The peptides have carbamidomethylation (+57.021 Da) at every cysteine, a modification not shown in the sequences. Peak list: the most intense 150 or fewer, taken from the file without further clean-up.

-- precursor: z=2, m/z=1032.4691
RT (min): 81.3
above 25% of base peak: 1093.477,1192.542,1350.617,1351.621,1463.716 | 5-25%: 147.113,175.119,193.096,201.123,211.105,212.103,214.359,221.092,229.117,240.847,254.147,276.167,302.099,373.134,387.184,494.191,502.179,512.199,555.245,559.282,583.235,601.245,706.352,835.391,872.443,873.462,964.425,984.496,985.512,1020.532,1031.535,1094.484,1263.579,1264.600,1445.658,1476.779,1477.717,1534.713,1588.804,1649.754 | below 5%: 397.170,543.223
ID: EVADDAISAVEEEFGPETR [secure, 99%]
PTMs: none
Chemical formula: C87H134N22O36
Calculated monoisotopic mass: 2062.9331 Da
Intensity explained: 74%
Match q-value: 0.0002
Protein's organism: Aspergillus brasiliensis
Assignments:
y1: 175.119
a2: 201.123
b2-H2O: 211.105
b2: 229.117
y2: 276.167
ADD internal: 302.099
ADDA internal: 373.134
DAIS internal: 387.184
b4-H2O: 397.170
b5-H2O: 512.199
y5: 559.282
b6-H2O: 583.235
b6: 601.245
y6: 706.352
y7: 835.391
y8: 964.425
y9: 1093.477
y9 iso1: 1094.484
y10: 1192.542
y11: 1263.579
y12: 1350.617
y12 iso1: 1351.621
y13: 1463.716
y14: 1534.713
y15: 1649.754

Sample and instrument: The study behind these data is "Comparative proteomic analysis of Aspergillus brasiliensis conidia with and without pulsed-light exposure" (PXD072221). The sample material stems from Aspergillus brasiliensis CBS 101740. Sample details: strain: CBS 101740; material: conidia; treatment: pulsed light; dose: 1.24 J/cm2. The protease used was trypsin. The mass spectrometer was Q Exactive HF.